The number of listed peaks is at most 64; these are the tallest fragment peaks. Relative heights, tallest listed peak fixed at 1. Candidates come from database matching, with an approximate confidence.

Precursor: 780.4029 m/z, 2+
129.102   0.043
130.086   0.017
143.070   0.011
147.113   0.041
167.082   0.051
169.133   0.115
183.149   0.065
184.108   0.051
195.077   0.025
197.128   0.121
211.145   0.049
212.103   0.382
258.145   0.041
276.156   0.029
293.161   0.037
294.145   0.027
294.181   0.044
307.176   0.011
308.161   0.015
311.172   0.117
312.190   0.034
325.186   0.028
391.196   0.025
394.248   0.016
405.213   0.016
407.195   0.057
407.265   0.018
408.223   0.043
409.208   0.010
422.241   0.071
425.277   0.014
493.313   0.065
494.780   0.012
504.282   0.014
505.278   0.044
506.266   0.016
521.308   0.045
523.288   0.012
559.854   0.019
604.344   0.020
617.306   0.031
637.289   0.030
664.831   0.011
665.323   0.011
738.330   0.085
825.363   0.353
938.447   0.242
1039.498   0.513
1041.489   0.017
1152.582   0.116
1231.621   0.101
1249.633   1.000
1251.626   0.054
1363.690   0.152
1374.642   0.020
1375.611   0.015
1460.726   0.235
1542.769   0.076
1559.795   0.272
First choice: VPNPLTISTTEMEK [99%]
Mods: none
Theoretical neutral mass: 1558.7913 Da
Mass error: -0.0 ppm
Share of listed intensity explained: 87%
Organism: Plasmodium falciparum
Measured neutral mass: 1558.791 Da
Order not fixed by the main ion series: T10-E11
Peak annotations:
129.102   0.043 y1-H2O
130.086   0.017 y1-NH3
143.070   0.011 ?
147.113   0.041 y1
167.082   0.051 ?
169.133   0.115 a2
183.149   0.065 int(PL-CO)
184.108   0.051 int(PN-CO)
195.077   0.025 ?
197.128   0.121 b2
211.145   0.049 int(PL)
212.103   0.382 int(PN)
258.145   0.041 y2-H2O
276.156   0.029 y2
293.161   0.037 b3-H2O
294.145   0.027 b3-NH3
294.181   0.044 int(PLT-H2O)
307.176   0.011 ?
308.161   0.015 ?
311.172   0.117 b3
312.190   0.034 int(PLT)
325.186   0.028 int(NPL)
391.196   0.025 b4-NH3
394.248   0.016 ?
405.213   0.016 ?
407.195   0.057 y3
407.265   0.018 ?
408.223   0.043 b4
409.208   0.010 ?
422.241   0.071 int(PNPL)
425.277   0.014 int(PLTI)
493.313   0.065 a5
494.780   0.012 ?
504.282   0.014 b5-NH3
505.278   0.044 ?
506.266   0.016 ?
521.308   0.045 b5
523.288   0.012 int(PNPLT)
559.854   0.019 ?
604.344   0.020 b6-H2O
617.306   0.031 ?
637.289   0.030 y5
664.831   0.011 ?
665.323   0.011 ?
738.330   0.085 y6
825.363   0.353 y7
938.447   0.242 y8
1039.498   0.513 y9
1041.489   0.017 ?
1152.582   0.116 y10
1231.621   0.101 y11-H2O
1249.633   1.000 y11
1251.626   0.054 ?
1363.690   0.152 ?
1374.642   0.020 ?
1375.611   0.015 ?
1460.726   0.235 y13
1542.769   0.076 ?
1559.795   0.272 parent

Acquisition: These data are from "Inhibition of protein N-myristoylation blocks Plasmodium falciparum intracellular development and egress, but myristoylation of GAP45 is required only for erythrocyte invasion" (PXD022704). The sample material stems from Plasmodium falciparum 3D7. Conditions of this sample: strain: 3D7; material: schizont-stage parasites (saponin-lysed infected erythrocytes); treatment: vehicle (DMSO); time: 11 hours labelling, 34 to 45 hours post-invasion; medium: RPMI 1640 with Albumax II; extract: YnMyr-labelled proteins, neutravidin enriched. Enzyme used for proteolysis: trypsin. The peptides were measured on Q Exactive.